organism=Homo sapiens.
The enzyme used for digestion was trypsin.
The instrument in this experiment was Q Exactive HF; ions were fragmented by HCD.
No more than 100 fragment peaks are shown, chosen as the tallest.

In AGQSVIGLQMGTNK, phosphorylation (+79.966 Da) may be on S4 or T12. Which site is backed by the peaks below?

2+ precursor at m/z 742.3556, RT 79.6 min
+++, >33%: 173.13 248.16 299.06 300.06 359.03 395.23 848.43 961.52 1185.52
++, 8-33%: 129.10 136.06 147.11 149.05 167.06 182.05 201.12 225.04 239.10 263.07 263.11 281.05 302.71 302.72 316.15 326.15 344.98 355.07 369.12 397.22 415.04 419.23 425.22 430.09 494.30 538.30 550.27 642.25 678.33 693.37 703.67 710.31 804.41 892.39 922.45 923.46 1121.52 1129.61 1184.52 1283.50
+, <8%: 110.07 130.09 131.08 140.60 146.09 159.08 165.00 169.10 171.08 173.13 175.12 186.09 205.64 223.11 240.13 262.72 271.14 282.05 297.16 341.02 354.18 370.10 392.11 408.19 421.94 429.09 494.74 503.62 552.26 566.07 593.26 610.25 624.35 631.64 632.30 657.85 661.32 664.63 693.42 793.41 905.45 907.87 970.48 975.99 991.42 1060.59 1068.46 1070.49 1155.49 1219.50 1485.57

y4 at 419.23, y8 at 848.43 and y9 at 961.52 can be explained by S4 but not by T12. The modified site is S4, giving AGQS[Phospho]VIGLQMGTNK.

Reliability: near certain
Ions assigned:
147.11  y1
419.23  y4
550.27  y5
678.33  y6
848.43  y8
961.52  y9
1060.59  y10
129.10  y1-H2O
130.09  y1-NH3
1129.61  y11-H3PO4
657.85  y13-H3PO4^2
326.15  b4-H3PO4
425.22  b5-H3PO4
538.30  b6-H3PO4
693.37  precursor-H3PO4^2